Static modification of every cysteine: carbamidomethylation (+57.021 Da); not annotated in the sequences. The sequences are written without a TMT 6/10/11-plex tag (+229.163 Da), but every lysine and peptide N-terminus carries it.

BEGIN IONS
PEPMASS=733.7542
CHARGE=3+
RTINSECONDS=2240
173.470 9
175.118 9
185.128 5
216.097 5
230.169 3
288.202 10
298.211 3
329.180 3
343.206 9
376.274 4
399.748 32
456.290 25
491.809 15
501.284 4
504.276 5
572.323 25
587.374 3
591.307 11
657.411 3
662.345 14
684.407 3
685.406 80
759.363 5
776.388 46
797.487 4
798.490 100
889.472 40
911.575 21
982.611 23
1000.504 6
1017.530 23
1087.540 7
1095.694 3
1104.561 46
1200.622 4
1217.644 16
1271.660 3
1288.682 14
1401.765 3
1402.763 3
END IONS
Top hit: AAEAILIALSQLNASSEIR - 99%
Modified residues: only the fixed ones; Formula: C93[13C]4H168N25[15N]O31; Calculated mass: 2198.2473 Da; Cleavages seen: 15 of 18; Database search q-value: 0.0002; Protein: Exportin-T (CTHT_0070330, G0SHK4); Species: Chaetomium thermophilum
Peak assignments:
ion	m/z
y1+	175.12
internal AI	185.13
internal SQ	216.10
intact tag	230.17
y2+	288.20
internal AIL	298.21
internal LSQ	329.18
b3+	501.28
y4+	504.28
b4+	572.32
y5+	591.31
a5+	657.41
y6+	662.35
b5+	685.41
y7-NH3+	759.36
y7+	776.39
b6+	798.49
y8+	889.47
b7+	911.58
b8+	982.61
y9-NH3+	1000.50
y9+	1017.53
y10-NH3+	1087.54
b9+	1095.69
y10+	1104.56
y11-NH3+	1200.62
y11+	1217.64
y12-NH3+	1271.66
y12+	1288.68
y13+	1401.77
y13+ isotope	1402.76

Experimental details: This sample is of Thermochaetoides thermophila origin. Sample details: strain: CGMCC 3.17990; material: mycelium; medium: CCM medium; time: 3 days growth; temperature: 30, 50 and 55 °C mixed in one TMT set; fraction: 9. Digestion was done with trypsin. Recorded with HCD fragmentation (instrument: Q Exactive Plus).